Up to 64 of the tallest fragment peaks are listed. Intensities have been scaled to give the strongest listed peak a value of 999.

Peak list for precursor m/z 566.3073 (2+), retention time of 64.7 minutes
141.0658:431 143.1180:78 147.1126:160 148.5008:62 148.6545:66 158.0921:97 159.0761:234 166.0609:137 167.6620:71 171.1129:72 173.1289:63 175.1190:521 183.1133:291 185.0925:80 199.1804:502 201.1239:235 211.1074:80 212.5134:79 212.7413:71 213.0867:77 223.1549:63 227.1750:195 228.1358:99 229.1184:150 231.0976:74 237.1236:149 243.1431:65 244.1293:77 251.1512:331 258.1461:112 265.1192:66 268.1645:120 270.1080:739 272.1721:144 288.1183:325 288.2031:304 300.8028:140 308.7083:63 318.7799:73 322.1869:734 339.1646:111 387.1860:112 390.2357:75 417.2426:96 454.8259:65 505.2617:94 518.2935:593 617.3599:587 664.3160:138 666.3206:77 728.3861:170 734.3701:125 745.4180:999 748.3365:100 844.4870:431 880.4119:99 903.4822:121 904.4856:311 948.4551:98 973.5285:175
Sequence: GTEVQVTELR
How sure: 90%
Calculated monoisotopic mass: 1130.5932 Da; Mass error: +6.1 ppm; Backbone bonds with an ion: 8 of 9; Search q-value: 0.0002; Stretches of unproven order: G1-T2
Assignments: {"b2-H2O": 141.0658, "y1-NH3": 158.0921, "b2": 159.0761, "VT-CO internal": 173.1289, "y1": 175.1190, "VT-H2O internal": 183.1133, "VT internal": 201.1239, "EV-H2O internal": 211.1074, "TE-H2O internal": 213.0867, "VQ internal": 228.1358, "EV internal": 229.1184, "TE internal": 231.0976, "b3-H2O": 270.1080, "b3": 288.1183, "y2": 288.2031, "b4": 387.1860, "y3": 417.2426, "y4": 518.2935, "y5": 617.3599, "y6-NH3": 728.3861, "y6": 745.4180, "y7": 844.4870, "y8": 973.5285}

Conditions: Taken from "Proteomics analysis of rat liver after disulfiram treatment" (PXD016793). Origin (species): Rattus norvegicus. The digesting enzyme was trypsin. MS/MS on Q Exactive, fragmentation by HCD.